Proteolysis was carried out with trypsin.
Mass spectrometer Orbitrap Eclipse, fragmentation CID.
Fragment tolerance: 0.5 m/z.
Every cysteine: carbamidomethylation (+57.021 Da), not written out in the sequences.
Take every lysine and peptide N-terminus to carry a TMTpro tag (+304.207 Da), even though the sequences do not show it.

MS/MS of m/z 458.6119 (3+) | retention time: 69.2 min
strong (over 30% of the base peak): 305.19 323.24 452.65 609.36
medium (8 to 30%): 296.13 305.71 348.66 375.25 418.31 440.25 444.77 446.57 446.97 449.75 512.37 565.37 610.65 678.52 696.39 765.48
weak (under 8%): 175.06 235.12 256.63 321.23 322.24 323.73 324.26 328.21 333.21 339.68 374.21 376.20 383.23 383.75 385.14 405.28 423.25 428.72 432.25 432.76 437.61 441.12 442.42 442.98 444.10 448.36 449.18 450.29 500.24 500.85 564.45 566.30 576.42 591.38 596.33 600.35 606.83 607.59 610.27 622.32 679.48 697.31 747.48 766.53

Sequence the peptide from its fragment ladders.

The precursor ion at m/z 458.6119 carries charge 3+, so its neutral mass is 1372.814 Da.

The y series is read from the C-terminus and starts from water plus a proton (19.018):
y1 175.06: +156.04 = R
y3 375.25: +200.19 = a gap consistent with A + E, or L/I + S, or T + V
y4 512.37: +137.12 = H
y5 609.36: +96.99 = P
y6 696.39: +87.03 = S
What is left from the last y ion to MH+: 677.43 = residues left unassigned

Reading from the N-terminal end, the b series starts at a proton (1.007):
b1 418.31: +417.30 = L/I with the terminal +304.21
b2 565.37: +147.06 = F
b3 678.52: +113.15 = L/I
b4 765.48: +86.96 = S

Partial sequence: LFLSPH[gap 200.19]R. Any L could be I.

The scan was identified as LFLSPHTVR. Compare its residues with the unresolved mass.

200.19 = TV (calculated 200.116)
Peptide mass: 1372.815 Da (calculated).

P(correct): 99%
Annotation: {"y1": 175.06, "y3": 375.25, "y4": 512.37, "y4++": 256.63, "y5": 609.36, "y5++": 305.19, "y6": 696.39, "y6++": 348.66, "y7++": 405.28, "b1": 418.31, "b2": 565.37, "b3": 678.52, "b4": 765.48, "b8++": 600.35, "precursor-H2O+++": 452.65, "y3 isotope": 376.20, "b2 isotope": 566.30, "y5 isotope": 610.27, "b3 isotope": 679.48, "y6 isotope": 697.31, "b4 isotope": 766.53}